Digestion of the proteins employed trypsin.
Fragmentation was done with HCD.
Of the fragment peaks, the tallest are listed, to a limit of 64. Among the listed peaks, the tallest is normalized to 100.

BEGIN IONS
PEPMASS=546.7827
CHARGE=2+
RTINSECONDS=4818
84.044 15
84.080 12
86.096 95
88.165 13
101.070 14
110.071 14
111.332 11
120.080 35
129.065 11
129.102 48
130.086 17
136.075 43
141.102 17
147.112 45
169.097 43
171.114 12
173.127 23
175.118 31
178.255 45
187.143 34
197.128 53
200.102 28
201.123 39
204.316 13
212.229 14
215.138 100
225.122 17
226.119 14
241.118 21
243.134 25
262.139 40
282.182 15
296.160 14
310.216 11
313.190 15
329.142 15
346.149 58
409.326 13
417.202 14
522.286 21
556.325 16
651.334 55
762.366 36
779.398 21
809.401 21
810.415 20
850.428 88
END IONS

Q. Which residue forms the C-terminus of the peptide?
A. That is lysine (K).

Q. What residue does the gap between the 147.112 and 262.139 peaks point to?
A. Taking the difference yields 115.027, in agreement with aspartate (D), residue mass 115.027.

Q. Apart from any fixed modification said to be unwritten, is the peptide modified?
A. No reportable modification.

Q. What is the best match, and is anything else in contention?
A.
1) EIAQEFLDK (0.99)

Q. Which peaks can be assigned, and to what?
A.
147.11	y1
262.14	y2
522.29	y4
651.33	y5
779.40	y6
850.43	y7
243.13	b2
129.10	y1-H2O
130.09	y1-NH3
762.37	y6-NH3
417.20	y7-NH3(2+)
225.12	b2-H2O
296.16	b3-H2O
215.14	a2
200.10	AQ internal
329.14	AQE internal
84.04	immonium E-H2O
84.08	immonium K-NH3
86.10	immonium L/I
101.07	immonium Q
120.08	immonium F